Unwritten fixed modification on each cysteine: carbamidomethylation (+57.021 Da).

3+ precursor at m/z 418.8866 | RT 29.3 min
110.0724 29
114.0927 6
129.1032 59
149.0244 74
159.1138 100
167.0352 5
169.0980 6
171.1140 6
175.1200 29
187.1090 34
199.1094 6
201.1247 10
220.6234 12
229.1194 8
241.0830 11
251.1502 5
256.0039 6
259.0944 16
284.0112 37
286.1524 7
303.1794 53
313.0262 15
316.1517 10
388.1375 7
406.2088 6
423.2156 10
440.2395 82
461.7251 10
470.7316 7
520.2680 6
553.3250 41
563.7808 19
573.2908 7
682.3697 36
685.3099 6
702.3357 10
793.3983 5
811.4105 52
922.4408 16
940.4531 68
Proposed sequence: KSVEEELHQR (firm)
Formula: C52H87N17O19
Monoisotopic mass: 1253.6364 Da
Mass error: +1.2 ppm
Protein: Mitogen-activated protein kinase kinase kinase kinase 3 (MAP4K3, Q8IVH8)
Protein positions: 397-406
Taxon: Homo sapiens
Precursor neutral mass: 1253.638 Da
Explained peaks: 110.0724: imm H, 159.1138: internal SV-CO, 169.0980: internal SV-H2O, 175.1200: y1, 187.1090: internal SV, 199.1094: b2-NH3, 201.1247: internal VE-CO, 220.6234: y3^2, 229.1194: internal VE, 241.0830: internal EE-H2O, 251.1502: internal LH, 259.0944: internal EE, 286.1524: y2-NH3, 303.1794: y2, 316.1517: internal SVE, 388.1375: internal EEE, 406.2088: y6^2, 423.2156: y3-NH3, 440.2395: y3, 461.7251: y7-H2O^2, 470.7316: y7^2, 520.2680: y8^2, 553.3250: y4, 563.7808: y9^2, 573.2908: b5, 682.3697: y5, 685.3099: b6-NH3, 702.3357: b6, 793.3983: y6-H2O, 811.4105: y6, 922.4408: y7-H2O, 940.4531: y7

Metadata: Species of origin: Homo sapiens. The fragmentation method was HCD.